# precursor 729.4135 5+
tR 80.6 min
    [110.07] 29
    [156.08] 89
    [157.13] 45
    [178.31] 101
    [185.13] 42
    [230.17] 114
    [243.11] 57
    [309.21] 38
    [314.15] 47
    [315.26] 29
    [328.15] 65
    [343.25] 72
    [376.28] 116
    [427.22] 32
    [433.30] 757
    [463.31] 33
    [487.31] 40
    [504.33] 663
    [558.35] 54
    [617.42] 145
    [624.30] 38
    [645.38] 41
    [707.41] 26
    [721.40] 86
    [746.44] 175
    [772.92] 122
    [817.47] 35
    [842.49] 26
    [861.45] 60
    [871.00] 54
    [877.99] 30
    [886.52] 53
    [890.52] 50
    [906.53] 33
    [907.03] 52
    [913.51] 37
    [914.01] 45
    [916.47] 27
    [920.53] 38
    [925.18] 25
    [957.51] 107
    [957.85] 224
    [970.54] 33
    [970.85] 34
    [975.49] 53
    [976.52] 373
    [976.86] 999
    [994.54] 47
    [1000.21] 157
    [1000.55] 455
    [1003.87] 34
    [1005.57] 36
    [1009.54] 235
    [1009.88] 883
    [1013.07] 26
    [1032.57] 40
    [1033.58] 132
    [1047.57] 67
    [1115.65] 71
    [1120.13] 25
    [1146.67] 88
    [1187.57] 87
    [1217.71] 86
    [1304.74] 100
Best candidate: (tmt)-SAVASSENPDK(tmt)PIALAVERPTYDGVIAGK(tmt)
Conf.: 0.99
Modified residues: a TMT 6/10/11-plex tag on the N-terminus, a TMT 6/10/11-plex tag on K11 and a TMT 6/10/11-plex tag on K29
Formula: C153[13C]12H271N38[15N]3O50
Precursor error: +2.0 ppm
Cleavages seen: 16 of 28
Source protein: Coiled-coil domain-containing protein 86 (At2g31410, Q9SIC8)
Observed mass: 3642.031 Da
Stretches of unproven order: S1-V3, S6-E7, P9-D10, P12-I13, L15-A16, V17-D23
Peak identities:
    [110.07] 29 <?>
    [156.08] 89 <?>
    [157.13] 45 <int IA-CO>
    [178.31] 101 <?>
    [185.13] 42 <int IA>
    [230.17] 114 <cleaved tag>
    [243.11] 57 <?>
    [309.21] 38 <y4++>
    [314.15] 47 <?>
    [315.26] 29 <?>
    [328.15] 65 <?>
    [343.25] 72 <?>
    [376.28] 116 <y1+>
    [427.22] 32 <?>
    [433.30] 757 <y2+>
    [463.31] 33 <?>
    [487.31] 40 <b3+>
    [504.33] 663 <y3+>
    [558.35] 54 <b4+>
    [617.42] 145 <y4+>
    [624.30] 38 <?>
    [645.38] 41 <b5+>
    [707.41] 26 <?>
    [721.40] 86 <?>
    [746.44] 175 <?>
    [772.92] 122 <b11++>
    [817.47] 35 <?>
    [842.49] 26 <?>
    [861.45] 60 <b7+>
    [871.00] 54 <?>
    [877.99] 30 <b13++>
    [886.52] 53 <?>
    [890.52] 50 <?>
    [906.53] 33 <?>
    [907.03] 52 <?>
    [913.51] 37 <b14++>
    [914.01] 45 <b14++ iso1>
    [916.47] 27 <?>
    [920.53] 38 <?>
    [925.18] 25 <?>
    [957.51] 107 <b23+++>
    [957.85] 224 <b23+++ iso1>
    [970.54] 33 <?>
    [970.85] 34 <?>
    [975.49] 53 <b8+>
    [976.52] 373 <b24+++>
    [976.86] 999 <b24+++ iso1>
    [994.54] 47 <?>
    [1000.21] 157 <?>
    [1000.55] 455 <?>
    [1003.87] 34 <?>
    [1005.57] 36 <b16++>
    [1009.54] 235 <b25+++>
    [1009.88] 883 <?>
    [1013.07] 26 <?>
    [1032.57] 40 <?>
    [1033.58] 132 <y8-H2O+>
    [1047.57] 67 <?>
    [1115.65] 71 <?>
    [1120.13] 25 <?>
    [1146.67] 88 <?>
    [1187.57] 87 <b10+>
    [1217.71] 86 <?>
    [1304.74] 100 <?>

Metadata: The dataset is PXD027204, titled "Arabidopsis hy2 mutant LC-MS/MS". Sampled organism(s): Arabidopsis thaliana. Sample details: strain: Col-4; material: seedlings; genotype: wild type; medium: half-strength Murashige and Skoog, 1% sucrose, agar; fraction: 5. Protease used: trypsin. Mass spectrometer: Orbitrap Fusion Lumos. Fragmentation method: HCD.